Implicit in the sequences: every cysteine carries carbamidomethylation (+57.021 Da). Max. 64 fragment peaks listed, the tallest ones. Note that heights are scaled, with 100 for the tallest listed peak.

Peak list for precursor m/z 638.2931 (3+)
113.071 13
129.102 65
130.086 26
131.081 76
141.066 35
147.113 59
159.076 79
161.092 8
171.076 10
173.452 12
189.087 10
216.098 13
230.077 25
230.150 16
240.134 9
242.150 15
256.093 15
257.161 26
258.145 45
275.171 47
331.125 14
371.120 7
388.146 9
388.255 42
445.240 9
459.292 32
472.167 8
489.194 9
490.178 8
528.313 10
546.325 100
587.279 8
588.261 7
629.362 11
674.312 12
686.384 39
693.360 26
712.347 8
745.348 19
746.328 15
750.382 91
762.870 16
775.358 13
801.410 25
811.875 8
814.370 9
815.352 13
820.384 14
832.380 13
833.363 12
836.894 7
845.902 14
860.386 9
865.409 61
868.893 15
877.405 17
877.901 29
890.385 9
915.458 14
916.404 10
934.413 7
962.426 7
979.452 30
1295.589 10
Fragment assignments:
- y1 +K, 147.113
- y2 +Q, 275.171
- y3 +L, 388.255
- y4 +A, 459.292
- y4++, 230.150
- y5 +S, 546.325
- y6 +M(+15.99), 693.360
- y7 +G, 750.382
- y8 +D, 865.409
- y9 +N, 979.452
- y13, 1295.589
- y14++ +K, 712.347
- y15++ +T, 762.870
- y16++ +D, 820.384
- y17++ +N, 877.405
- b2 +GT, 159.076
- b4 +ND, 388.146
- b5 +T, 489.194
- b7 +KG, 674.312
- b8 +A, 745.348
- b9 +S, 832.380
- y1-H2O, 129.102
- y1-NH3, 130.086
- y2-H2O, 257.161
- y2-NH3, 258.145
- y5-H2O, 528.313
- y6-CH4SO, 629.362
- y7-CH4SO, 686.384
- y8-CH4SO, 801.410
- y9-CH4SO, 915.458
- y9-NH3, 962.426
- y16-NH3++, 811.875
- y17-NH3++, 868.893
- b2-H2O, 141.066
- b3-NH3, 256.093
- b4-NH3, 371.120
- b5-NH3, 472.167
- b9-H2O, 814.370
- b9-NH3, 815.352
- b10-NH3, 916.404
- a2, 131.081
- internal ST-CO, 161.092
- internal ST-H2O, 171.076
- internal ST, 189.087
- internal TN, 216.098
- internal ND, 230.077
- internal LQ, 242.150
- internal TND, 331.125
- y17++ isotope, 877.901
Suggested sequence: GTNDTKGASTNDGM(+15.99)SALQK as its M+1 isotope
Match confidence: 60%
Not ruled out: GTN(+0.98)DTKGASTNDGM(+15.99)SALQK - 30%
The extra dalton could be deamidation or an isotope peak.
Neutral mass: 1911.857 Da (M+1 peak)

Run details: Species listed for the study: Sulfurospirillum multivorans and Sulfurospirillum cavolei NBRC 109482. Experimental condition: material: cells; extract: crude extract, short SDS gel cleanup. Proteolytic enzyme: trypsin. Instrument used: Orbitrap Fusion. Fragmentation used: HCD.